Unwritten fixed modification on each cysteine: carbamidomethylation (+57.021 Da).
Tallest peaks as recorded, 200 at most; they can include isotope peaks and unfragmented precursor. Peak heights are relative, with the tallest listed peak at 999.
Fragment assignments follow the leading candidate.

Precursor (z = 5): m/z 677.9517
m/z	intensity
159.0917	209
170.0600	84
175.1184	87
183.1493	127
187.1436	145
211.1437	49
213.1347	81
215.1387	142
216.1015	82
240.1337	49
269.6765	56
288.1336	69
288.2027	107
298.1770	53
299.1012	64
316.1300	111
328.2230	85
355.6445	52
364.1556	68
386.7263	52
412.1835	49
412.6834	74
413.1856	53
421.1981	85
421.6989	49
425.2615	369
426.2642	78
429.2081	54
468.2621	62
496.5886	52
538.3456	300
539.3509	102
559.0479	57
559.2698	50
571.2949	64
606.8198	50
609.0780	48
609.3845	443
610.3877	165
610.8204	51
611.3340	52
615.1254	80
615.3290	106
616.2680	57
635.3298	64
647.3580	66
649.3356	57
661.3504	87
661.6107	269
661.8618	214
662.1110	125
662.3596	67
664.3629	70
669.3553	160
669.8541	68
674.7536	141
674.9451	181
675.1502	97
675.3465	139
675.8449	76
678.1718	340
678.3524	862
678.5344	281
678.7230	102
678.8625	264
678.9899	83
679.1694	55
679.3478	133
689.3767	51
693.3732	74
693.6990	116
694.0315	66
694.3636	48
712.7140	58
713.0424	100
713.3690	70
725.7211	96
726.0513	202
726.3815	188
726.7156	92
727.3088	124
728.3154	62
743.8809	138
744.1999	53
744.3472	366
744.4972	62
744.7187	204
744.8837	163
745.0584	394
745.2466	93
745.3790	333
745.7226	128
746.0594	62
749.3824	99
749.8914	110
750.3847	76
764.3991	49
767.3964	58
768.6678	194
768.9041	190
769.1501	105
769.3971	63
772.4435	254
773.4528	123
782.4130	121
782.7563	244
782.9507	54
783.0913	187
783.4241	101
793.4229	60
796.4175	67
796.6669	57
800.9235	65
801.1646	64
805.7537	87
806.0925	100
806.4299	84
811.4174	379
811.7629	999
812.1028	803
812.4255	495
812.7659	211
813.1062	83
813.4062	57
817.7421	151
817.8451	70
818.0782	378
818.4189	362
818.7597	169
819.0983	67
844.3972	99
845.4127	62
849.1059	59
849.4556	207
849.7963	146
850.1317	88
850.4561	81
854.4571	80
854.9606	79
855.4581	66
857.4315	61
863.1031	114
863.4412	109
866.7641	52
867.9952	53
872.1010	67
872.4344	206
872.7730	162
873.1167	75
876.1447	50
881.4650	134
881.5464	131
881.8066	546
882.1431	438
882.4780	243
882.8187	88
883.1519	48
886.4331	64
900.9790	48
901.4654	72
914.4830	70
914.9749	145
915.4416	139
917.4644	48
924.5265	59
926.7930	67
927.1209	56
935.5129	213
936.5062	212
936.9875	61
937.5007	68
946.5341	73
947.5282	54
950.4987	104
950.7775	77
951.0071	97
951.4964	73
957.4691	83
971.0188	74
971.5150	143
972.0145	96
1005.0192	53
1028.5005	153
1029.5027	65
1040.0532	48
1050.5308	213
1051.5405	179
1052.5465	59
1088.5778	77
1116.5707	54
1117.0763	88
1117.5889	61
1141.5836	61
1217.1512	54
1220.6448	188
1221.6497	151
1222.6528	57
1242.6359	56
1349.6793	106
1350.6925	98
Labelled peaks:
175.1184,y1 +R
288.2027,y2 +I
425.2615,y3 +H
213.1347,y3^2+
538.3456,y4 +L
269.6765,y4^2+
609.3845,y5 +A
772.4435,y6 +Y
386.7263,y6^2+
935.5129,y7 +Y
468.2621,y7^2+
1050.5308,y8 +D
1220.6448,y10 +GL
610.8204,y10^2+
1349.6793,y11 +E
675.3465,y11^2+
743.8809,y12^2+ +H
793.4229,y13^2+ +V
914.4830,y15^2+ +EI
971.0188,y16^2+ +I
693.3732,y17^3+ +H
725.7211,y18^3+ +P
1116.5707,y19^2+ +G
744.7187,y19^3+
782.4130,y20^3+ +L
811.4174,y21^3+ +S
881.4650,y23^3+ +PL
316.1300,b2 +WE
616.2680,b5 +KDG
421.1981,b7^2+ +QP
900.9790,b16^2+
950.4987,b17^2+ +V
817.7421,b22^3+
872.1010,b23^3+ +Y
727.3088,b6-NH3
364.1556,b6-NH3^2+
412.1835,b7-H2O^2+
412.6834,b7-NH3^2+
288.1336,a2
298.1770,int PLS
429.2081,int KDGQ
159.0917,immonium W
413.1856,b7-NH3^2+ iso1
421.6989,b7^2+ iso1
426.2642,y3 iso1
539.3509,y4 iso1
610.3877,y5 iso1
675.8449,y11^2+ iso1
726.0513,y18^3+ iso1
726.3815,y18^3+ iso2
726.7156,y18^3+ iso3
728.3154,b6-NH3 iso1
745.0584,y19^3+ iso1
773.4528,y6 iso1
818.0782,b22^3+ iso1
818.4189,b22^3+ iso2
818.7597,b22^3+ iso3
951.0071,b17^2+ iso1
971.5150,y16^2+ iso1
972.0145,y16^2+ iso2
1051.5405,y8 iso1
1052.5465,y8 iso2
1117.0763,y19^2+ iso1
1221.6497,y10 iso1
1222.6528,y10 iso2
1350.6925,y11 iso1
What it could be:
1) WEKDGQPLSLGPHIEIVHEGLDYYALHIR - 0.99
Modified residues: none
Molecular formula: C156H233N41O44
Precursor mass error: -1.0 ppm
Backbone bonds with an ion: 23 of 28
Protein: Titin (Ttn, A2ASS6)
Species: Mus musculus
Neutral mass: 3384.722 Da

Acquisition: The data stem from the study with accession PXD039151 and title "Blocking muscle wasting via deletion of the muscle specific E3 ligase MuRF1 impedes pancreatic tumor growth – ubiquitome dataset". Derived from Mus musculus. The proteins underwent trypsin digestion. MS instrument: Orbitrap Fusion Lumos | fragmentation: HCD.